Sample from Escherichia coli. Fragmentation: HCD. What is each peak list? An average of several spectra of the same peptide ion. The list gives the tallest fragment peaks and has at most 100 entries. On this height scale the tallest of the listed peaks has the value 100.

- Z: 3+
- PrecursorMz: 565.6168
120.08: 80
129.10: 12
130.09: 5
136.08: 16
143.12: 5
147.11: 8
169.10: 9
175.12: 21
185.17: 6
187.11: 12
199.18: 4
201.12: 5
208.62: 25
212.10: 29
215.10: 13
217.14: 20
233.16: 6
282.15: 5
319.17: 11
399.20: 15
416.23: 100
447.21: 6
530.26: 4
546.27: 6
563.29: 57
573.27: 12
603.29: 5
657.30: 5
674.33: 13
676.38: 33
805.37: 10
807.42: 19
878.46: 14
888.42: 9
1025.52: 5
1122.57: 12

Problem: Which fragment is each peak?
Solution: {"immonium F": 120.08, "y1": 175.12, "a2": 187.11, "y4++": 208.62, "internal PN": 212.10, "b2": 215.10, "y5++": 282.15, "y3": 319.17, "y4-NH3": 399.20, "y4": 416.23, "internal PFAM": 447.21, "y5-NH3": 546.27, "y5": 563.29, "b5": 573.27, "internal PNFPF": 603.29, "internal PNFPFA": 674.33, "y6": 676.38, "y7": 807.42, "y8": 878.46, "b8": 888.42, "y9": 1025.52, "y10": 1122.57}

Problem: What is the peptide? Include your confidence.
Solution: VDPNFPFAMLFPGSR - near certain, 99%

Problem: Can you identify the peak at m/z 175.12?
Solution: m/z 175.12 is labelled y1, which refers to the last residue (R), charge 1+.